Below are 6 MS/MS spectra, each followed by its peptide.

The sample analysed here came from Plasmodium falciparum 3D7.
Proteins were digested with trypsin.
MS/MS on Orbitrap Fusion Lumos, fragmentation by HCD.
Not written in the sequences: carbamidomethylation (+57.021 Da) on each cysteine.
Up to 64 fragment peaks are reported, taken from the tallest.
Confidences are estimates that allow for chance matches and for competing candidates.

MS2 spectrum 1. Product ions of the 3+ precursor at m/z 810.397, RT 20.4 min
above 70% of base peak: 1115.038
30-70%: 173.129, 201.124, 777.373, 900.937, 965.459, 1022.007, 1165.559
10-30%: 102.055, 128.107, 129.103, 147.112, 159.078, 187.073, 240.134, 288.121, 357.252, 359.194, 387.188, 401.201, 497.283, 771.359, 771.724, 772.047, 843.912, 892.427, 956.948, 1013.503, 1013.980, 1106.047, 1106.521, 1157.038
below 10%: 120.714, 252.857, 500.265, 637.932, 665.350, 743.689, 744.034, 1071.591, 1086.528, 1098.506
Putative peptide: VTGEIENNEDKEDEEGRKPIK
Reliability: firm, 99%
Not ruled out: none in contention
Modifications: none | Stretches of unproven order: N8-E12, D13-K18, P19-I20
Ions assigned:
immonium E	102.055
y1-H2O	129.103
y1	147.112
internal TG	159.078
a2	173.129
internal GE	187.073
b2	201.124
b3-H2O	240.134
internal TGE	288.121
y3	357.252
a4	359.194
b4	387.188
internal TGEI	401.201
b5	500.265
y19+++	743.689
y20+++	777.373
y14++	843.912
y15-NH3++	892.427
y15++	900.937
y16-NH3++	956.948
y16++	965.459
y17-NH3++	1013.503
y17++	1022.007
y9	1071.591
y18++	1086.528
y19-H2O++	1106.047
y19-NH3++	1106.521
y19++	1115.038
y20-NH3++	1157.038
y20++	1165.559

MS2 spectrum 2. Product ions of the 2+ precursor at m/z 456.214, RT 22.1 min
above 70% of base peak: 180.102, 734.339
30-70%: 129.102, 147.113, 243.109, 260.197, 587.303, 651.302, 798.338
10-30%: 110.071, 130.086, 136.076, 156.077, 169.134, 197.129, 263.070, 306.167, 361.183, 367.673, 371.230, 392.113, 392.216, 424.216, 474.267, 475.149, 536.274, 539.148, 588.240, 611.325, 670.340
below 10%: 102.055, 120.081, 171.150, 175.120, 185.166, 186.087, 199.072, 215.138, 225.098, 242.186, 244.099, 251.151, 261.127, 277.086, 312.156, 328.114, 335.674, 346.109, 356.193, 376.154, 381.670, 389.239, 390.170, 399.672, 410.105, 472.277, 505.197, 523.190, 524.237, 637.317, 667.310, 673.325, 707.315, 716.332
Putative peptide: LM(ox)DM(ox)ELK
Reliability: firm, 99%
Not ruled out: none in contention
Modifications: oxidation on M2 and oxidation on M4 | Stretches of unproven order: none
Ions assigned:
immonium E	102.055
y1-H2O	129.102
y1-NH3	130.086
y1	147.113
b2-CH4SO	197.129
y2-H2O	242.186
y2	260.197
b2	261.127
b3-CH4SO	312.156
y6-CH4SO++	367.673
y3-H2O	371.230
b3	376.154
y3	389.239
internal M(ox)EL	390.170
internal DM(ox)E	392.113
y6++	399.672
internal M(ox)DM(ox)	410.105
precursor-CH4SO++	424.216
y4-CH4SO	472.277
internal DM(ox)EL	505.197
b4	523.190
y4	536.274
internal M(ox)DM(ox)E	539.148
y5-CH4SO	587.303
y5	651.302
y6-CH4SO	734.339
y6	798.338

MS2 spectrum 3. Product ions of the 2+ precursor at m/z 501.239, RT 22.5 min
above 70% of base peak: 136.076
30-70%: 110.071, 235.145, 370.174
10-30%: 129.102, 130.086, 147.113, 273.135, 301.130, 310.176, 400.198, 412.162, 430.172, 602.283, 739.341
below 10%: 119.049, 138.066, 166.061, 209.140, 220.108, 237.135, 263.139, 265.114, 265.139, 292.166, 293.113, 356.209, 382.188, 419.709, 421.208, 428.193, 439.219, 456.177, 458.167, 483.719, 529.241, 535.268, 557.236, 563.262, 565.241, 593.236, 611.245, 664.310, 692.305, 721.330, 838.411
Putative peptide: YVHYEYK
Reliability: good, 95%
Not ruled out: none in contention
Modifications: none | Stretches of unproven order: none
Ions assigned:
immonium H	110.071
y1-H2O	129.102
y1-NH3	130.086
immonium Y	136.076
y1	147.113
internal VH-CO	209.140
a2	235.145
internal VH	237.135
b2	263.139
internal HY-CO	273.135
y2-H2O	292.166
internal YE	293.113
internal HY	301.130
y2	310.176
y5++	370.174
b3-H2O	382.188
b3	400.198
internal HYE-H2O	412.162
y6++	419.709
y3-H2O	421.208
internal HYE	430.172
y3	439.219
internal YEY	456.177
internal VHYE	529.241
a4	535.268
b4	563.262
internal HYEY	593.236
y4	602.283
a5	664.310
b5	692.305
y5-H2O	721.330
y5	739.341
y6	838.411

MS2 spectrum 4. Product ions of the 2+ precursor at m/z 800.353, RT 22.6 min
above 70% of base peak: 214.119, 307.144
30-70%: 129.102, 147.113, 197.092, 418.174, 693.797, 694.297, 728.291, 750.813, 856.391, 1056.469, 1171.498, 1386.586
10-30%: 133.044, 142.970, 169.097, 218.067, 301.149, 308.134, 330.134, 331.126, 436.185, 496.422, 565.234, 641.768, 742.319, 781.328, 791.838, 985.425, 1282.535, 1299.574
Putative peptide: VNSQDAEKYEECK
Reliability: firm, 99%
Not ruled out: none in contention
Modifications: only the fixed ones | Stretches of unproven order: none
Ions assigned:
y1-H2O	129.102
immonium C(cam)	133.044
y1	147.113
b2-NH3	197.092
b2	214.119
b3	301.149
y2	307.144
internal SQD	331.126
y3-H2O	418.174
y3	436.185
y4	565.234
y10-NH3++	641.768
y11++	693.797
y11++ isotope	694.297
y5	728.291
y12++	750.813
precursor-NH3++	791.838
y6	856.391
y7	985.425
y8	1056.469
y9	1171.498
y10-NH3	1282.535
y10	1299.574
y11	1386.586

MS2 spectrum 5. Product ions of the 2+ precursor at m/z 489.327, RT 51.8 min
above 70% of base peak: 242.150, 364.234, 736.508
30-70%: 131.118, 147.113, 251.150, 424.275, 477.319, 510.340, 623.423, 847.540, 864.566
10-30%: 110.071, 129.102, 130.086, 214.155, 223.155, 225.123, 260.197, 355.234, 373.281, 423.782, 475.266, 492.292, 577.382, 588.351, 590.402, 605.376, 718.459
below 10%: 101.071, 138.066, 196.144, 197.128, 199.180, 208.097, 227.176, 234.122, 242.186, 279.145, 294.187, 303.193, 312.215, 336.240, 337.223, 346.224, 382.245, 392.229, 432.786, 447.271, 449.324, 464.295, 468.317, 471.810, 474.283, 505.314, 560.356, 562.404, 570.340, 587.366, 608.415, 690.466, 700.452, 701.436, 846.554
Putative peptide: IQILHILK
Reliability: firm, 98%
Not ruled out: none in contention
Modifications: none | Stretches of unproven order: none
Ions assigned:
immonium Q	101.071
immonium H	110.071
y1-H2O	129.102
y1-NH3	130.086
y1	147.113
internal IL-CO	199.180
a2	214.155
internal LH-CO	223.155
b2-NH3	225.123
internal IL	227.176
b2	242.150
y2-H2O	242.186
internal LH	251.150
y2	260.197
b5-H2O++	294.187
b5++	303.193
y5++	312.215
b3-H2O	337.223
b3	355.234
internal ILH	364.234
y3	373.281
y7-NH3++	424.275
y7++	432.786
b4	468.317
internal ILHI	477.319
internal QILH	492.292
y4	510.340
a5	577.382
b5-H2O	587.366
b5-NH3	588.351
b5	605.376
y5	623.423
a6	690.466
b6-H2O	700.452
b6-NH3	701.436
b6	718.459
y6	736.508
y7-NH3	847.540
y7	864.566

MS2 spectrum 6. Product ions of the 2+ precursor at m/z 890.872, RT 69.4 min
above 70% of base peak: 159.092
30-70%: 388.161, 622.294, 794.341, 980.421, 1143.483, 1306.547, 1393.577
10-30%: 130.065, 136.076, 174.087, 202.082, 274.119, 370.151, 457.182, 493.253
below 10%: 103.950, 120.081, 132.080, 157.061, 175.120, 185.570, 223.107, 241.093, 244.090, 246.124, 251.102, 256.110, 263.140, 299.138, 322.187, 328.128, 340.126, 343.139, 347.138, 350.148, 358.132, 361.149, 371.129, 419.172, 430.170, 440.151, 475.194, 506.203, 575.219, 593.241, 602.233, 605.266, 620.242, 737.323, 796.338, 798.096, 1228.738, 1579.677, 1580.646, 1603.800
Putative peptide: NSWSYYWGDEGNFR
Reliability: firm, 99%
Not ruled out: none in contention
Modifications: none | Stretches of unproven order: N1-S2, G11-N12
Ions assigned:
immonium F	120.081
immonium Y	136.076
immonium W	159.092
a2	174.087
y1	175.120
b2	202.082
internal SY-CO	223.107
internal SW-CO	246.124
internal SY	251.102
internal SW-H2O	256.110
internal SW	274.119
y2	322.187
internal SWS-H2O	343.139
internal YW	350.148
internal SWS	361.149
b3-H2O	370.151
b3	388.161
b4-H2O	457.182
b4	475.194
y4	493.253
y5-NH3	605.266
b5-H2O	620.242
y5	622.294
y6	737.323
y7	794.341
y8	980.421
y9	1143.483
y10	1306.547
y11	1393.577
y12	1579.677